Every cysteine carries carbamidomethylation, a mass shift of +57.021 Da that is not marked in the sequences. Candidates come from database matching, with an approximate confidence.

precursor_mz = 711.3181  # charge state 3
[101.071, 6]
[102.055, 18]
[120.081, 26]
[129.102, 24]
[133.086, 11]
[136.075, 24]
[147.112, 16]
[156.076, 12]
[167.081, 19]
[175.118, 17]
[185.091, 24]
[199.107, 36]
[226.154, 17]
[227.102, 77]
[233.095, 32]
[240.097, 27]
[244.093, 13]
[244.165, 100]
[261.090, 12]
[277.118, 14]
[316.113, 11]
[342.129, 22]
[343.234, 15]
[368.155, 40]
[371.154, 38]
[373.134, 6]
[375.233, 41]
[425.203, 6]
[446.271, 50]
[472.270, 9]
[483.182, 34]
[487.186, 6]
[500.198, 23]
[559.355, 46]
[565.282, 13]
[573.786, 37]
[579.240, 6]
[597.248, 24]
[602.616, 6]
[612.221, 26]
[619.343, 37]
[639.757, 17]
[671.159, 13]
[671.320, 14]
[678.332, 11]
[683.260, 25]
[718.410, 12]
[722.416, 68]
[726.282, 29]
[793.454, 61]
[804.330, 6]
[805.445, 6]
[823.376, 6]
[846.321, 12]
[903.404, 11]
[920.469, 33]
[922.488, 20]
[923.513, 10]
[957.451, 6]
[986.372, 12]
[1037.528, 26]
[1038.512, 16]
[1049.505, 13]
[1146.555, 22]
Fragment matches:
102.055,a1
120.081,immonium F
129.102,y1-H2O
147.112,y1
226.154,y2-H2O
233.095,a2
244.165,y2
261.090,b2
342.129,internal-DEP
343.234,y3
371.154,internal-PTGD
425.203,internal-PEPT
472.270,y4
487.186,b4
500.198,internal-PTGDE
573.786,y10 2+
597.248,internal-PEPTGD
619.343,y5
718.410,y6
805.445,y7
823.376,y15 2+
920.469,y8
986.372,b9
1049.505,y9
1146.555,y10
Peptide call: EMPEPTGDEPEDSVFEVPK
Conf.: 99%
Other candidates: none close
Modifications: none
Calculated mass: 2130.9303 Da
Precursor mass error: +1.0 ppm
Matched intensity: 38%
Protein: Dynein axonemal heavy chain 8 (DNAH8, Q96JB1)
Location: 2741-2759
Organism: Homo sapiens
Precursor neutral mass: 2130.932 Da
Order taken from the database: E1-M2, P3-E4, P5-E9

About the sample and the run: Source species: Homo sapiens. Sample conditions: material: ejaculated spermatozoa. Peptides were produced with trypsin as the protease. MS/MS fragmentation: HCD.